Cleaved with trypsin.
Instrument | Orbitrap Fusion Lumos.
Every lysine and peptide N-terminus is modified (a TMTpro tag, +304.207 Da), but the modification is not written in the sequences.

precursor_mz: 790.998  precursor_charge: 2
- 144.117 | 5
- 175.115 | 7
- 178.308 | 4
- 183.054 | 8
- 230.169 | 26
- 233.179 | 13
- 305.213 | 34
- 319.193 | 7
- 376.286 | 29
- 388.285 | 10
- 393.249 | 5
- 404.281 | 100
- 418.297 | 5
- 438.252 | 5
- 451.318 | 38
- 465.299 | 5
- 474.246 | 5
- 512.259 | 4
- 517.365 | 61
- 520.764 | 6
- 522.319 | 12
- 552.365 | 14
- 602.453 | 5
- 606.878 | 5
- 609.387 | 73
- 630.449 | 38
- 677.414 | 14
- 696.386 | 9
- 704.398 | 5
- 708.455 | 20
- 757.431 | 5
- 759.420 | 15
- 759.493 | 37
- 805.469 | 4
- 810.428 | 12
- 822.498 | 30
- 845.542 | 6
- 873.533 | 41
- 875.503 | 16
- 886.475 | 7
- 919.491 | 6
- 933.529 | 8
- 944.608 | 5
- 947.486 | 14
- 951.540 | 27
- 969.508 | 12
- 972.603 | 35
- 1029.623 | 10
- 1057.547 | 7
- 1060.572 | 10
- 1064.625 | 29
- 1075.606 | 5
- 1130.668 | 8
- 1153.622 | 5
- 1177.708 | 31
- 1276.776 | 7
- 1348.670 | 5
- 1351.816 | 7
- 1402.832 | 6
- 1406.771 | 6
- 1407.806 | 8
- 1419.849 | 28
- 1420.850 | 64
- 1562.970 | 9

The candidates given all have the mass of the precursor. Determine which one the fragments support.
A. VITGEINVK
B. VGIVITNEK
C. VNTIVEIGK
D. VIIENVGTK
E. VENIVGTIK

The answer is D. Matched b and y fragment ions: 6 for A, 4 for B, 4 for C, 16 for D and 4 for E.

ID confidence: 99%
Annotation:
  305.213 whole tag
  376.286 a_1+
  404.281 b_1+
  451.318 y_1+
  517.365 b_2+
  552.365 y_2+
  602.453 a_3+
  609.387 y_3+
  630.449 b_3+
  708.455 y_4+
  759.493 b_4+
  805.469 y_5-NH3+
  822.498 y_5+
  845.542 a_5+
  873.533 b_5+
  933.529 y_6-H2O+
  944.608 a_6+
  951.540 y_6+
  972.603 b_6+
  1029.623 b_7+
  1064.625 y_7+
  1130.668 b_8+
  1177.708 y_8+